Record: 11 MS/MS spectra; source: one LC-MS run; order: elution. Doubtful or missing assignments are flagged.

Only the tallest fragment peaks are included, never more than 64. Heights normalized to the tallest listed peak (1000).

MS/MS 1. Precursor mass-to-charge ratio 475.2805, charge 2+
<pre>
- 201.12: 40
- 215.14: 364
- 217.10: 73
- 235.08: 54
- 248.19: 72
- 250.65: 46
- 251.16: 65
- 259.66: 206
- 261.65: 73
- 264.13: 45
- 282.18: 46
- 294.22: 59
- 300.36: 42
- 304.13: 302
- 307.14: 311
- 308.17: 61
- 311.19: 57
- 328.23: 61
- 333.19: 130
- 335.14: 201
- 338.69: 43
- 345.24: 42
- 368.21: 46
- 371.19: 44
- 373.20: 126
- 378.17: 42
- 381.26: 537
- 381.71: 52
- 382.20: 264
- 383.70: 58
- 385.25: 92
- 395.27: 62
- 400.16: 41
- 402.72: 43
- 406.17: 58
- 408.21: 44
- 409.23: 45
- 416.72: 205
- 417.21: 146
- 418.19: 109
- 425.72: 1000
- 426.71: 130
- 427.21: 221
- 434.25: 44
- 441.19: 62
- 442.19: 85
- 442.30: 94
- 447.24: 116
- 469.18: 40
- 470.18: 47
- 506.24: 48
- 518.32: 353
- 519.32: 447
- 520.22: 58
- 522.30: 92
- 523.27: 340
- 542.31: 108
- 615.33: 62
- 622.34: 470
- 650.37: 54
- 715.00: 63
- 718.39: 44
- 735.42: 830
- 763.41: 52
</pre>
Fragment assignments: b(2) = 215.14; b(3) = 328.23; y(3) = 409.23; y(4)-NH3 = 506.24; y(4) = 523.27; y(5) = 622.34; y(6)-NH3 = 718.39; y(6) = 735.42
Leading candidate: TLLVNNNR[+6.0201] - 98%
Theoretical neutral mass: 948.5448 Da
Error: +1.7 ppm
Cleavages seen: 4 of 7
From protein: U2 small nuclear ribonucleoprotein A' (SNRPA1, P09661)

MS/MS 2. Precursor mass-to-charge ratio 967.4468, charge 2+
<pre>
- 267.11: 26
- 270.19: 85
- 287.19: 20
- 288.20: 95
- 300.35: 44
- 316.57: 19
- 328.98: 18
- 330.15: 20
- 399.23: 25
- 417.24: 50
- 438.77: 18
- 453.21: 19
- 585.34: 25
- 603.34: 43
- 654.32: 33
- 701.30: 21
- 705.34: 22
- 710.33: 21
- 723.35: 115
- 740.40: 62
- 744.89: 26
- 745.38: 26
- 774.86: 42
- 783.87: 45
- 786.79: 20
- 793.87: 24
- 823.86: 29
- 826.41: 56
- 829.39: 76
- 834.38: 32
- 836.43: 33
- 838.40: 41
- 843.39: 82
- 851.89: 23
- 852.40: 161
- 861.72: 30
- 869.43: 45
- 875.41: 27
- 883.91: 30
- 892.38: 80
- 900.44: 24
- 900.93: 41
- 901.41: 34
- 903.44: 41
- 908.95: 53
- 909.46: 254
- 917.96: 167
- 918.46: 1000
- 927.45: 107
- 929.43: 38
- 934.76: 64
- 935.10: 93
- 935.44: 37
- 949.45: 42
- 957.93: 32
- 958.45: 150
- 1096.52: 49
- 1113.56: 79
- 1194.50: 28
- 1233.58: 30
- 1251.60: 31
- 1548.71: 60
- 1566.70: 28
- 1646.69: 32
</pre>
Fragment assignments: internal-EH = 267.11; y(2)-H2O = 270.19; y(2) = 288.20; b(3)-H2O = 330.15; y(3)-H2O = 399.23; y(3) = 417.24; internal-EHSV = 453.21; y(5)-H2O = 585.34; y(5) = 603.34; b(6) = 654.32; b(13)-H3PO4^2 = 710.33; b(7)-H3PO4 = 723.35; y(6) = 740.40; y(13)-H3PO4^2 = 744.89; b(14)-H3PO4^2 = 774.86; y(13)^2 = 793.87; b(14)^2 = 823.86; y(14)-H3PO4^2 = 826.41; b(15)-H3PO4^2 = 843.39; y(7) = 869.43; y(14)^2 = 875.41; b(15)^2 = 892.38; precursor-H3PO4^2 = 918.46; precursor-H2O^2 = 958.45; b(10)-H3PO4 = 1096.52; y(9) = 1113.56; b(10) = 1194.50; b(11)-H3PO4 = 1233.58; b(14)-H3PO4 = 1548.71; b(14) = 1646.69
Leading candidate: SPYGSR[+6.0201]S[+79.9663]PFEHSVEHK[+4.0251] - 95%
Theoretical neutral mass: 1932.8765 Da
Error: +1.3 ppm
Cleavages seen: 10 of 15
From protein: Chromodomain-helicase-DNA-binding protein 1 (CHD1, O14646)

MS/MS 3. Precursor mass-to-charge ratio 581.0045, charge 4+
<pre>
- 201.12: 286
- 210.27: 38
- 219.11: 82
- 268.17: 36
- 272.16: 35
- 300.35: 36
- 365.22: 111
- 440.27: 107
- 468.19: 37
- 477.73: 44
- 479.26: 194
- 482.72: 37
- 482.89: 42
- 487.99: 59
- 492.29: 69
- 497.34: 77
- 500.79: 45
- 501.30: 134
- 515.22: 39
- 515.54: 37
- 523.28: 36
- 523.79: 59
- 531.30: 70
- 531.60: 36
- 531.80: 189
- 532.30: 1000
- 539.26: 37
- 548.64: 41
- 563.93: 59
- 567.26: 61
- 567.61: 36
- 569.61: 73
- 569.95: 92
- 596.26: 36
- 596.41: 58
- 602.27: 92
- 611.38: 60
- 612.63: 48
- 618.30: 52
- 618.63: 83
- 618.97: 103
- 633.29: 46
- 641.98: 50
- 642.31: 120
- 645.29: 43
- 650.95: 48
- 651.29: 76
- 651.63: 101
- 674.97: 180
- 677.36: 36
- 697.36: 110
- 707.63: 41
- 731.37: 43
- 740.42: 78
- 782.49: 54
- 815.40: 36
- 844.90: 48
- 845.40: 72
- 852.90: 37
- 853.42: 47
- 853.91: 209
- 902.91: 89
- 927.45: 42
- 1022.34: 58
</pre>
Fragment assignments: b(2) = 201.12; b(3) = 272.16; y(4) = 479.26; y(8)-H2O^2 = 492.29; y(8)^2 = 501.30; y(5) = 611.38; y(12)-H3PO4^2 = 697.36; y(17)^3 = 707.63; y(6) = 740.42; y(14)-H3PO4^2 = 845.40; y(15)-H3PO4^2 = 902.91
Leading candidate: SLAFDS[+79.9663]EHS[+79.9663]ADEK[+4.0251]EK[+4.0251]PC[+57.0215]AK[+4.0251] - 99%
Theoretical neutral mass: 2319.9873 Da
Error: +0.7 ppm
Cleavages seen: 6 of 18
From protein: Histone-lysine N-methyltransferase, H3 lysine-36 specific (NSD1, Q96L73)

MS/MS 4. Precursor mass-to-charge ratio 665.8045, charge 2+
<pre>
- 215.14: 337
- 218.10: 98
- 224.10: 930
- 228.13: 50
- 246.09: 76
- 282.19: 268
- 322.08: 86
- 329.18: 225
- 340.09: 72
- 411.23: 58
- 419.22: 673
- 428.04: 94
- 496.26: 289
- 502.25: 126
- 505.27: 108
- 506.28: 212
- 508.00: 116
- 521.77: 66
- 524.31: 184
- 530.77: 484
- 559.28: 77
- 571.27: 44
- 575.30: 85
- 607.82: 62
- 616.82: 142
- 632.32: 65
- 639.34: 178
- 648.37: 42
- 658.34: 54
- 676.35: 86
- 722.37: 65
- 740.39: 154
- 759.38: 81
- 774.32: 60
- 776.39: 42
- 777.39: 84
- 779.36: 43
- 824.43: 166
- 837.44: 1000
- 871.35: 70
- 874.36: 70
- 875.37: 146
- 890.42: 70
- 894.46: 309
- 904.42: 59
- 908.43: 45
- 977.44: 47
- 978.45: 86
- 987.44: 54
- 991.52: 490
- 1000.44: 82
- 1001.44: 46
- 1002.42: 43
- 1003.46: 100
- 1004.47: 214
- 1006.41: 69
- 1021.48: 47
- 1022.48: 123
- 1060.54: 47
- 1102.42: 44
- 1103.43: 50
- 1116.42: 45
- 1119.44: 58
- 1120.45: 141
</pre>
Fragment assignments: y(2) = 282.19; b(3)-H2O = 322.08; b(3) = 340.09; y(3) = 411.23; y(7)^2 = 419.22; y(9)^2 = 496.26; y(4) = 524.31; y(10)-H3PO4^2 = 530.77; y(5) = 639.34; y(6) = 740.39; y(7) = 837.44; y(8) = 894.46; y(9) = 991.52; y(10)-H3PO4 = 1060.54
Leading candidate: ATS[+79.9663]PGPTDLETR[+6.0201] - 98%
Theoretical neutral mass: 1329.5909 Da
Error: +2.7 ppm
Cleavages seen: 8 of 11
From protein: Centrosome-associated protein 350 (CEP350, Q5VT06)

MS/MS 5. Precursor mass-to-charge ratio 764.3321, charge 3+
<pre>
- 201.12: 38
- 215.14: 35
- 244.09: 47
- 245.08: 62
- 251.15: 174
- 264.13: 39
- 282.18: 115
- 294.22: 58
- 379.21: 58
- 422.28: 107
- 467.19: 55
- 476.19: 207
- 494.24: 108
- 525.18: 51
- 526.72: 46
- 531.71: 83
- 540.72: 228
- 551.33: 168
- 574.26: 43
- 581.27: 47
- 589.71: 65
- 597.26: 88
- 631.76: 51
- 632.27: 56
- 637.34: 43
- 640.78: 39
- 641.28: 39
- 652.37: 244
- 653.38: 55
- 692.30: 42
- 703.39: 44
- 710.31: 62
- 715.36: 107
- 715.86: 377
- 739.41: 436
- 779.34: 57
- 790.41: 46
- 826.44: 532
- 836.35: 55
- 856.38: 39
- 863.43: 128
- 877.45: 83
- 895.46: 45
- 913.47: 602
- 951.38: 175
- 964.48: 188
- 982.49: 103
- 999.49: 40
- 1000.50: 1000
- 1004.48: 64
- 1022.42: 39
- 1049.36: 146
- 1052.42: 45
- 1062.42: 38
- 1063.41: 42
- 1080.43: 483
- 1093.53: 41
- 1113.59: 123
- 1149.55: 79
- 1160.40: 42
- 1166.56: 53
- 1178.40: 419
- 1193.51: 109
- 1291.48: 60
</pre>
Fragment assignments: internal-LS = 201.12; internal-QD = 244.09; internal-DE = 245.08; b(2) = 251.15; y(2) = 294.22; b(3) = 379.21; y(3) = 422.28; b(9)-H3PO4^2 = 476.19; b(4) = 494.24; b(9)^2 = 525.18; b(10)-H3PO4^2 = 540.72; y(4) = 551.33; b(5) = 581.27; b(10)^2 = 589.71; b(11)-H3PO4^2 = 597.26; b(12)-H3PO4^2 = 640.78; b(12)-H3PO4^2 M+1 = 641.28; y(5) = 652.37; b(6)-H2O = 692.30; b(6) = 710.31; y(6) = 739.41; b(7)-H3PO4 = 779.34; y(7) = 826.44; b(8)-H3PO4 = 836.35; y(8)-H2O = 895.46; y(8) = 913.47; b(9)-H3PO4 = 951.38; y(9)-H2O = 982.49; y(9) = 1000.50; b(9) = 1049.36; b(10)-H3PO4 = 1080.43; y(10) = 1113.59; b(10)-H2O = 1160.40; b(10) = 1178.40; b(11)-H3PO4 = 1193.51; b(11) = 1291.48
Leading candidate: IHQDSES[+79.9663]GDELSSSSTEQIR[+6.0201] - 98%
Theoretical neutral mass: 2289.9694 Da
Error: +2.2 ppm
Cleavages seen: 15 of 19
From protein: Rho GTPase-activating protein 12 (ARHGAP12, Q8IWW6)

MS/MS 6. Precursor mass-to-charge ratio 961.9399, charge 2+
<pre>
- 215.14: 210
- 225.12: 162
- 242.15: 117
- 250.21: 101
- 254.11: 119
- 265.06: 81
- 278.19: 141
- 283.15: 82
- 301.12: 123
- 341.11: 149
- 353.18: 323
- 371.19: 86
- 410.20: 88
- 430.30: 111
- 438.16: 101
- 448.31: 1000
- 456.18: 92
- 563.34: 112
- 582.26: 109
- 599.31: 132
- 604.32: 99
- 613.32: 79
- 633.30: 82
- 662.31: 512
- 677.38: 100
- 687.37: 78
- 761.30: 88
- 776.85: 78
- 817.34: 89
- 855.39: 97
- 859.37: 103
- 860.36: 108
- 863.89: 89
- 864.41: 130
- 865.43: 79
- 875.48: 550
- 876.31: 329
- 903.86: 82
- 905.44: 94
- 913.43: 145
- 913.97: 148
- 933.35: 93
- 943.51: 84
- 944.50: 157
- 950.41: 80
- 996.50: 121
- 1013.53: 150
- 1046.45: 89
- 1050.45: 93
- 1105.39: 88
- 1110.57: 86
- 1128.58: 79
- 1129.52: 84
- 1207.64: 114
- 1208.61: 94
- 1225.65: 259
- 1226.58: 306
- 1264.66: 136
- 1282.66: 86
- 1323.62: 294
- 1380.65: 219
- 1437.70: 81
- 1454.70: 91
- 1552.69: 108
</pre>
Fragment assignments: a(2) = 215.14; b(2)-H2O = 225.12; internal-LQ = 242.15; y(2) = 250.21; internal-S[+79.9663]P = 265.06; internal-QGD = 301.12; b(3)-H2O = 353.18; b(3) = 371.19; b(4)-H2O = 410.20; y(4)-H2O = 430.30; y(4) = 448.31; y(5) = 563.34; b(6)-H2O = 582.26; y(12)-H3PO4^2 = 613.32; y(12)^2 = 662.31; y(6) = 677.38; y(15)^2 = 776.85; y(8) = 875.48; y(9)-H3PO4 = 944.50; y(11)-H3PO4 = 1128.58; y(10) = 1129.52; y(12)-H3PO4 = 1225.65; y(11) = 1226.58; y(13)-H3PO4 = 1282.66; y(12) = 1323.62; y(13) = 1380.65; y(15)-H3PO4 = 1454.70; y(15) = 1552.69
Leading candidate: ELQGDGPPSS[+79.9663]PTNDPTVK[+4.0251] - 95%
Theoretical neutral mass: 1921.8608 Da
Error: +2.3 ppm
Cleavages seen: 10 of 17
From protein: Chromodomain-helicase-DNA-binding protein 3 (CHD3, Q12873)

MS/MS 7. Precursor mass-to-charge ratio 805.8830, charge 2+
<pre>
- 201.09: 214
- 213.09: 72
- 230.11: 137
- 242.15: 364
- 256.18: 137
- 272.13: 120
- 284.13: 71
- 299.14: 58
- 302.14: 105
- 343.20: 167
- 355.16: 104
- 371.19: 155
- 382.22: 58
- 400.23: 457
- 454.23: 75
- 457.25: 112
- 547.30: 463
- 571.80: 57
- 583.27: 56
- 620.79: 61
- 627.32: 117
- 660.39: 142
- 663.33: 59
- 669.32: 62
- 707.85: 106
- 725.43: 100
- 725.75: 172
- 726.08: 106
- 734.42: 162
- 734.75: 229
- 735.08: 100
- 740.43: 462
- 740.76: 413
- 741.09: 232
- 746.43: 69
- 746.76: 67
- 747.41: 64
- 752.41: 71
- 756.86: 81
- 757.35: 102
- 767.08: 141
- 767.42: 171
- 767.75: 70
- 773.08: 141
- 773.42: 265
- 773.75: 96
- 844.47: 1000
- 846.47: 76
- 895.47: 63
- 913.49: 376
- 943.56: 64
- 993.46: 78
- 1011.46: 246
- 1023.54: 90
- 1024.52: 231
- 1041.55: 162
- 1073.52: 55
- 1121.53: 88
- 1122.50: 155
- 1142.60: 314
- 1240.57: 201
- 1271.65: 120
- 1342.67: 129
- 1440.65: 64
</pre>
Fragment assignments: b(2) = 201.09; b(3) = 272.13; b(4) = 371.19; y(4)-H2O = 382.22; y(4) = 400.23; y(5) = 457.25; y(13)-NH3^2 = 583.27; y(8) = 757.35
Leading candidate: EAAVGVPDGGDQGGAGPR at M+1 - 35%; alternatively something unlisted - 65%

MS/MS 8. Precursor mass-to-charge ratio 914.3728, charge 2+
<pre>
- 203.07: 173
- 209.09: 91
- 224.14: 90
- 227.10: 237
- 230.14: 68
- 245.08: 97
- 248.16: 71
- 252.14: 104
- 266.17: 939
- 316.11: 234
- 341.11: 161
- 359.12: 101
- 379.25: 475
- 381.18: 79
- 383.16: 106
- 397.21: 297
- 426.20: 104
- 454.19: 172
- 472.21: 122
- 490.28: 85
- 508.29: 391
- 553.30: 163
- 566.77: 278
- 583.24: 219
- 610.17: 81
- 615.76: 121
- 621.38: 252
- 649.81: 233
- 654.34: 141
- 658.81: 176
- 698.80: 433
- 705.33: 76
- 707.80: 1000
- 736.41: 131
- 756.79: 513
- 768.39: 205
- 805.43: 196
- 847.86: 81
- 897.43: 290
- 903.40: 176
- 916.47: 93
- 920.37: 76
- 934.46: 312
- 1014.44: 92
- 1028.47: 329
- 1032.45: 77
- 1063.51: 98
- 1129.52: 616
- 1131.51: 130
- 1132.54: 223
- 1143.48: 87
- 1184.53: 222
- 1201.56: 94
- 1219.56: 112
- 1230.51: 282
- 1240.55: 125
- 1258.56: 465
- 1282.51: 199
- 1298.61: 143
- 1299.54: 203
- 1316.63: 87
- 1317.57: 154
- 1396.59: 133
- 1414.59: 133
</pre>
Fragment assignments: b(2) = 203.07; y(2)-H2O = 248.16; y(2) = 266.17; b(4)-H3PO4 = 359.12; y(3) = 397.21; b(5)-H3PO4 = 472.21; y(5) = 553.30; y(6) = 654.34; y(7) = 768.39; y(8) = 897.43; y(9) = 1028.47; y(10) = 1129.52; y(11)-H2O = 1240.55; y(11) = 1258.56
Leading candidate: SDSS[+79.9663]LETMENTGVMDK[+4.0251] - 60%; alternatively SDS[+79.9663]SLETMENTGVMDK[+4.0251] - 35%
Positional isomers that this scan does not fully resolve.
From protein: Phosphatidylinositide phosphatase SAC2 (INPP5F, Q9Y2H2)

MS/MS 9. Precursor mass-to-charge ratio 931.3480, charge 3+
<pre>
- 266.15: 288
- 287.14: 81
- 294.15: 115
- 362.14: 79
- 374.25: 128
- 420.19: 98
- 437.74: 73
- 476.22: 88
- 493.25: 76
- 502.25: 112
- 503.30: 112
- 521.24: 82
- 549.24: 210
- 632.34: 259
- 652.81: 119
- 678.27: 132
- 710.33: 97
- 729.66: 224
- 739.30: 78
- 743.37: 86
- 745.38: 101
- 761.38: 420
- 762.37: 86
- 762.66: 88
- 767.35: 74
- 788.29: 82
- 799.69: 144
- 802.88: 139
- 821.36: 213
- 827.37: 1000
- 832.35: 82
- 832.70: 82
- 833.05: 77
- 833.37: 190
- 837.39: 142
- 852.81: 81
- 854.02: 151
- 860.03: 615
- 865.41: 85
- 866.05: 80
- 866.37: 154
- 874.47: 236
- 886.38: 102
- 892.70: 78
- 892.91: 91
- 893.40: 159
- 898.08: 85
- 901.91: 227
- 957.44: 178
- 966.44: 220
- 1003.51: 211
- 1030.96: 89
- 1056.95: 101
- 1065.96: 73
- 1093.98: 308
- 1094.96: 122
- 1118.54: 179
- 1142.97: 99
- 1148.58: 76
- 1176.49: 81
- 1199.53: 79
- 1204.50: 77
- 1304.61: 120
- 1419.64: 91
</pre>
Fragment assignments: y(3) = 374.25; y(7)^2 = 437.74; y(8)-H2O^2 = 493.25; y(8)^2 = 502.25; y(4) = 503.30; y(5) = 632.34; y(10)^2 = 652.81; y(11)^2 = 710.33; y(6)-H2O = 743.37; y(6) = 761.38; y(13)^2 = 802.88; y(14)-H3PO4^2 = 837.39; y(7) = 874.47; y(14)^2 = 886.38; y(15)-H3PO4^2 = 901.91; y(16)-H3PO4^2 = 966.44; y(8) = 1003.51; y(17)-H3PO4^2 = 1030.96; y(9) = 1118.54; y(19)-H3PO4^2 = 1142.97; y(20)-H3PO4^2 = 1199.53; y(10) = 1304.61; y(11) = 1419.64
Leading candidate: ES[+79.9663]LGS[+79.9663]EEES[+79.9663]GKDWDELEEEARK - 95%
Theoretical neutral mass: 2791.0188 Da
Error: +1.2 ppm
Cleavages seen: 11 of 21
From protein: FACT complex subunit SPT16 (SUPT16H, Q9Y5B9)

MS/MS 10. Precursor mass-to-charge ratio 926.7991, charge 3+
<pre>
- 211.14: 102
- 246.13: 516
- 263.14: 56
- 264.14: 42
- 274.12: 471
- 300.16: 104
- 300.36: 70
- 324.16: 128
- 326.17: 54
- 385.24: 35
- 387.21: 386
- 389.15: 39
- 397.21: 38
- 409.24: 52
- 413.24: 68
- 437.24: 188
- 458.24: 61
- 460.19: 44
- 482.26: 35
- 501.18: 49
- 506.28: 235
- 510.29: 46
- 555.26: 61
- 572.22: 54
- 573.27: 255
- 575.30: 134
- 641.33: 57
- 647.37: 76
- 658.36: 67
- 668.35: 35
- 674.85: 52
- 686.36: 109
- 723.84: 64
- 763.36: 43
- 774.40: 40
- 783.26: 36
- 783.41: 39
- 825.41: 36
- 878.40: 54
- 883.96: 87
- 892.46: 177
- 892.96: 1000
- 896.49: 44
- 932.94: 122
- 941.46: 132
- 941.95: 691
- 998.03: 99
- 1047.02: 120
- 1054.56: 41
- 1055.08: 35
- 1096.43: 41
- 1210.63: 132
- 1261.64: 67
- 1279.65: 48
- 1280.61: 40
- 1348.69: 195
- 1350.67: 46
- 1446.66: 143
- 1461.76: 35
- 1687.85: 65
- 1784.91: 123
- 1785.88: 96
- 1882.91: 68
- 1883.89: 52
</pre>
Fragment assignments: internal-LP = 211.14; a(2) = 246.13; b(2) = 274.12; internal-LAD = 300.16; internal-PPE = 324.16; internal-DLP = 326.17; b(3) = 387.21; internal-ADLP = 397.21; internal-LLAD = 413.24; internal-LPPE = 437.24; b(4) = 458.24; y(4) = 506.28; b(5)-H2O = 555.26; b(5) = 573.27; y(5)-H3PO4 = 575.30; internal-PLPPEL = 647.37; a(6) = 658.36; b(6)-H2O = 668.35; y(13)-H3PO4^2 = 674.85; b(6) = 686.36; y(13)^2 = 723.84; b(7) = 783.41; y(17)-H3PO4^2 = 892.96; b(8) = 896.49; y(17)-H2O^2 = 932.94; y(17)^2 = 941.95; y(19)-H3PO4^2 = 998.03; y(19)^2 = 1047.02; y(13)-H3PO4 = 1348.69; y(13) = 1446.66; y(14)-H3PO4 = 1461.76; y(17)-H3PO4 = 1784.91; y(17) = 1882.91
Leading candidate: C[+57.0215]LLADLPLPPELPGGDDLSK[+4.0251]S[+79.9663]PEEK[+4.0251] - 95%
Theoretical neutral mass: 2777.3686 Da
Error: +2.5 ppm
Cleavages seen: 9 of 24
From protein: Cyclin-dependent kinase 13 (CDK13, Q14004)

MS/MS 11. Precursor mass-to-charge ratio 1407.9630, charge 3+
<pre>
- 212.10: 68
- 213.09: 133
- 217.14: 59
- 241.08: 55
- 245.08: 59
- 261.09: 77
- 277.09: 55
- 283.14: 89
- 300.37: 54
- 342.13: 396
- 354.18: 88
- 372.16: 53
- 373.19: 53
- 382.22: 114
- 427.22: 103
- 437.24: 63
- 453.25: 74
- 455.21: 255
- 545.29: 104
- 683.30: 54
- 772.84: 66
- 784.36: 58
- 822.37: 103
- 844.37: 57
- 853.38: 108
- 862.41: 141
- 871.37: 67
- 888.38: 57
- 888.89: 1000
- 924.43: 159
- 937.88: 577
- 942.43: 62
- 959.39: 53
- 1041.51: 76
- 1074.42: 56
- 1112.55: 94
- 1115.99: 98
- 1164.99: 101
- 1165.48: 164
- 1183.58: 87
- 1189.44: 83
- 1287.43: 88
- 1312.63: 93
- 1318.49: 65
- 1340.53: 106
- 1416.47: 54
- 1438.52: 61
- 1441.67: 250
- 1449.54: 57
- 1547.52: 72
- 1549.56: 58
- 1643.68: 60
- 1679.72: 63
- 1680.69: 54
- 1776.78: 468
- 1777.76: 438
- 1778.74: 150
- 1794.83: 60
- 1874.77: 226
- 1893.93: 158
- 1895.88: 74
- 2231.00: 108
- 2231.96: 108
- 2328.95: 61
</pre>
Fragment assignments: internal-PN = 212.10; internal-PD = 213.09; internal-DE = 245.08; internal-ME = 261.09; internal-PNA = 283.14; internal-PDE = 342.13; internal-PNAA = 354.18; internal-EIPP = 437.24; internal-PNAAV = 453.25; internal-PDEI = 455.21; y(6) = 784.36; y(7)-H3PO4 = 853.38; y(16)-H3PO4^2 = 888.89; b(9)-H2O = 924.43; y(16)^2 = 937.88; b(9) = 942.43; b(10) = 1041.51; b(11) = 1112.55; y(20)-H3PO4^2 = 1115.99; y(20)^2 = 1164.99; y(20)^2 M+1 = 1165.48; b(12) = 1183.58; b(13) = 1312.63; y(12)-H3PO4 = 1340.53; y(12) = 1438.52; b(14) = 1441.67; y(13)-H2O = 1549.56; y(15)-H3PO4 = 1679.72; y(16)-H3PO4 = 1776.78; b(18) = 1794.83; y(16) = 1874.77; b(19) = 1893.93; y(20)-H3PO4 = 2231.00; y(20) = 2328.95
Leading candidate: LGLGIDEDEVAAEEPNAAVPDEIPPLEGDEDAS[+79.9663]R[+6.0201]MEEVD - 90%
Theoretical neutral mass: 4220.8451 Da
Error: +5.2 ppm
Cleavages seen: 11 of 38
From protein: Heat shock protein HSP 90-beta (HSP90AB1, P08238)

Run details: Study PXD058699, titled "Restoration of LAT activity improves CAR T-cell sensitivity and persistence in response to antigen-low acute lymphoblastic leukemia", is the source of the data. The sample was taken from Homo sapiens. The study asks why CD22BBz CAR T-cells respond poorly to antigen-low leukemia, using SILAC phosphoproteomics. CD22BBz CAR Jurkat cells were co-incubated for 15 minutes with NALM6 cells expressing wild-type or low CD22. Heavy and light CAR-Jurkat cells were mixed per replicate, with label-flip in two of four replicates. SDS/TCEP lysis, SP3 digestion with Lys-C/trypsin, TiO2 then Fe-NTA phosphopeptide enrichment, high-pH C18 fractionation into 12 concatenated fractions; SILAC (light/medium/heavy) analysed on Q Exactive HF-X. Experimental condition: strain: Jurkat (CD22BBz CAR clone) co-incubated with NALM6; material: cells; time: 15 min co-incubation; extract: phosphopeptides (TiO2 and Fe-NTA enrichment); fraction: high pH fraction 6. Enzyme used for proteolysis: trypsin. MS/MS on Q Exactive HF-X, fragmentation by HCD.